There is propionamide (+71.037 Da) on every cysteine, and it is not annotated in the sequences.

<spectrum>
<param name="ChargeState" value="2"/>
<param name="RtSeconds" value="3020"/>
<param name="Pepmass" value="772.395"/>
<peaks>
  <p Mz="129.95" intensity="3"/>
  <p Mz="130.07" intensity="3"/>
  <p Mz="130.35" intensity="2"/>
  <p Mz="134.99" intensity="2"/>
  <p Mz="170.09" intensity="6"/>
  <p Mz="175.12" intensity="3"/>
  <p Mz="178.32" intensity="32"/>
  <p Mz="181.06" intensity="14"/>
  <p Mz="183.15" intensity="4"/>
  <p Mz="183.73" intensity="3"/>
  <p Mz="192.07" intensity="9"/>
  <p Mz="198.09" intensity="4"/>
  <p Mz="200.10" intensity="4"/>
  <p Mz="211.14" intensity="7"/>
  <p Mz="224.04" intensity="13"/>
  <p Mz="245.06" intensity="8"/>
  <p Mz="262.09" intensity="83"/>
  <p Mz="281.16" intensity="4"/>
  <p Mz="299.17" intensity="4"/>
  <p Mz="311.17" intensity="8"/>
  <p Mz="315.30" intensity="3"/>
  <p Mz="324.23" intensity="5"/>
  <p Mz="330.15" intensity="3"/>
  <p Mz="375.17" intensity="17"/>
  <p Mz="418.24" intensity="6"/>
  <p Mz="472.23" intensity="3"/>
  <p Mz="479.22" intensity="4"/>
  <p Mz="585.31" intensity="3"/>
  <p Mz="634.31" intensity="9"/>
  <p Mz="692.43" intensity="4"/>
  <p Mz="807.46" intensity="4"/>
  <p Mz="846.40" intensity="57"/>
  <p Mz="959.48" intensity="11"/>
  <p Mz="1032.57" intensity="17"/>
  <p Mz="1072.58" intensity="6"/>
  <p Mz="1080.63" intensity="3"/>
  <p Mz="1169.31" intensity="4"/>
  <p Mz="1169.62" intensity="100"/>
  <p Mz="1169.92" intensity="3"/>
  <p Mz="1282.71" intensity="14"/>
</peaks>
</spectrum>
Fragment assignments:
175.12	y(1)
418.24	y(4)
634.31	y(6)
846.40	y(8)
959.48	y(9)
1072.58	y(10)
1169.62	y(11)
1282.71	y(12)
262.09	b(2)
375.17	b(3)
472.23	b(4)
585.31	b(5)
198.09	b(2)-CH4SO
245.06	b(2)-NH3
311.17	b(3)-CH4SO
183.15	internal LP-CO
211.14	internal LP
324.23	internal LPL
Proposed sequence: NM(ox)LPLLPDSEGSVR - 99%
PTMs: oxidation on M2
Chemical formula: C65H110N18O23S
Calculated mass: 1542.7712 Da
Intensity explained: 71%
Bonds covered: 8 of 13
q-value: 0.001

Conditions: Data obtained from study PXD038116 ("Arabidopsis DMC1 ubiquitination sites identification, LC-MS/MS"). Experimental condition: organism: Arabidopsis thaliana; material: recombinant DMC1 protein purified from Escherichia coli; treatment: in vitro ubiquitination assay. Cleavage enzyme: trypsin. Spectra from Orbitrap Fusion Lumos.